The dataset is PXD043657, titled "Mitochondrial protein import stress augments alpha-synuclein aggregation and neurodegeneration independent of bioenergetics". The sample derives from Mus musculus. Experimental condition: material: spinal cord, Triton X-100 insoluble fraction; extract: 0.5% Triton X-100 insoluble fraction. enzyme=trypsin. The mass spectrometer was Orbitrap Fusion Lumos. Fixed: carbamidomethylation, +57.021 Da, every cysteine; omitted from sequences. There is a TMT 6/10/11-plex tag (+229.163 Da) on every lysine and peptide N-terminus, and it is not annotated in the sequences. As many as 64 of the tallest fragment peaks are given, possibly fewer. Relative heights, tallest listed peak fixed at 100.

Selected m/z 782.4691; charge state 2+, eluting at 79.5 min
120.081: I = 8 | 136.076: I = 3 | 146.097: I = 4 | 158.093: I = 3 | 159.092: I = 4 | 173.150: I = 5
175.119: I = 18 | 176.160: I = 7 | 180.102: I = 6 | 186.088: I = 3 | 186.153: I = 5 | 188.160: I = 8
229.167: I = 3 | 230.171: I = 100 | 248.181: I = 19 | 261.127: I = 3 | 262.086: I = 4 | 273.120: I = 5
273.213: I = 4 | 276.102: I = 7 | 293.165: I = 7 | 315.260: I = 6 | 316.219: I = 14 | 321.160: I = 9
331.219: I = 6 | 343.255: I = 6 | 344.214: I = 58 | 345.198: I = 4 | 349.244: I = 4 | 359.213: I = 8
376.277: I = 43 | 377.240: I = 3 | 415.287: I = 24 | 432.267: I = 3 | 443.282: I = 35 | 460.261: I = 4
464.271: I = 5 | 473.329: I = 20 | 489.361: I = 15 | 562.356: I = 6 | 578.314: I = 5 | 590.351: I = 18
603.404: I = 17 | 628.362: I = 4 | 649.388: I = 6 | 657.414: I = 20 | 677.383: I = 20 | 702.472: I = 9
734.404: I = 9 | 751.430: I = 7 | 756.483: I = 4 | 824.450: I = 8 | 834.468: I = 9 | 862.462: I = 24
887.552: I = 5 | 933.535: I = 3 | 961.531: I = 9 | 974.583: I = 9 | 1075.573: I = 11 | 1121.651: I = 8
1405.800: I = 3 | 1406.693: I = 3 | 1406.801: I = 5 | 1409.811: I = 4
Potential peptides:
- NVFSGQVNIK (almost certain)
Modified residues: only the fixed ones
Calculated monoisotopic mass: 1562.9186 Da
Error: +3.2 ppm
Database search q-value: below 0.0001
Measured neutral mass: 1562.924 Da
Stretches of unproven order: none
Identified fragments:
y1 376.277
y2 489.361
y3 603.404
y4 702.472
y6 887.552
y7 974.583
y8 1121.651
b1 344.214
b2 443.282
b3 590.351
b4 677.383
b5 734.404
b6 862.462
b7 961.531
b8 1075.573
a1 316.219
a2 415.287
a3 562.356
a4 649.388
a6 834.468
a7 933.535
GQ-CO internal 158.093
GQ internal 186.088
SGQ internal 273.120
F immonium 120.081
tag ion 230.171